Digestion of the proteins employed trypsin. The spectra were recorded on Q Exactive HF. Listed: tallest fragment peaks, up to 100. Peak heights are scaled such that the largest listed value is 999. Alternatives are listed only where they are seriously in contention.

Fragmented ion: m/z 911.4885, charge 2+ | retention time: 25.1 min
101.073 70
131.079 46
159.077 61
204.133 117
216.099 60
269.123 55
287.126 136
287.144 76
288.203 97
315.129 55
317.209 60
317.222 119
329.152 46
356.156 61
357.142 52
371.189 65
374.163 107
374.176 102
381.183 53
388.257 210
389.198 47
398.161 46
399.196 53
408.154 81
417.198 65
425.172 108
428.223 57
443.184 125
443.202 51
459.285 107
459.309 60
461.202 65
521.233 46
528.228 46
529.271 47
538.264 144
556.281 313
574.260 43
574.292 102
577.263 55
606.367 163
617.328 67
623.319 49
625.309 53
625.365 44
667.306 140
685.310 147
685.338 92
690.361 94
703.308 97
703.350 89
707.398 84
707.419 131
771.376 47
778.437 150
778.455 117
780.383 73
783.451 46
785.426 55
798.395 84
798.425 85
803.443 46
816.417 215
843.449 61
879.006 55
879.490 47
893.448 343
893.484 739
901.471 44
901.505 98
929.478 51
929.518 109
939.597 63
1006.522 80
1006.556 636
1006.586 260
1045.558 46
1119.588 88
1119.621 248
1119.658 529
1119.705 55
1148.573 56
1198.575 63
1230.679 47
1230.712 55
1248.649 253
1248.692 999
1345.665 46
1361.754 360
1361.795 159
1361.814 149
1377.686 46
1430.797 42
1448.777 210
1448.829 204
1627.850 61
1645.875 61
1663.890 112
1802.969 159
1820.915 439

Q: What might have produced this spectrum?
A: SAQSSIELLDATFAALGK
Probability correct: 99%
Also possible: none close

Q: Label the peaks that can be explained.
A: 204.133 -> y2; 317.222 -> y3; 388.257 -> y4; 459.285 -> y5; 606.367 -> y6; 707.419 -> y7; 778.455 -> y8; 893.484 -> y9; 1006.556 -> y10; 1119.658 -> y11; 1248.692 -> y12; 1361.754 -> y13; 1448.777 -> y14; 1663.890 -> y16; 159.077 -> b2; 374.163 -> b4; 461.202 -> b5; 574.292 -> b6; 816.417 -> b8; 929.478 -> b9; 1230.679 -> y12-H2O; 1430.797 -> y14-H2O; 1645.875 -> y16-H2O; 269.123 -> b3-H2O; 356.156 -> b4-H2O; 357.142 -> b4-NH3; 443.184 -> b5-H2O; 556.281 -> b6-H2O; 685.310 -> b7-H2O; 798.395 -> b8-H2O; 1198.575 -> b12-H2O; 1345.665 -> b13-H2O; 901.505 -> a9; 216.099 -> QS internal; 417.198 -> SSIE internal; 101.073 -> imm(Q)

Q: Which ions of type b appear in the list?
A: b2, b4, b5, b6, b8 and b9.

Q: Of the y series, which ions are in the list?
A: y2, y3, y4, y5, y6, y7, y8, y9, y10, y11, y12, y13, y14 and y16.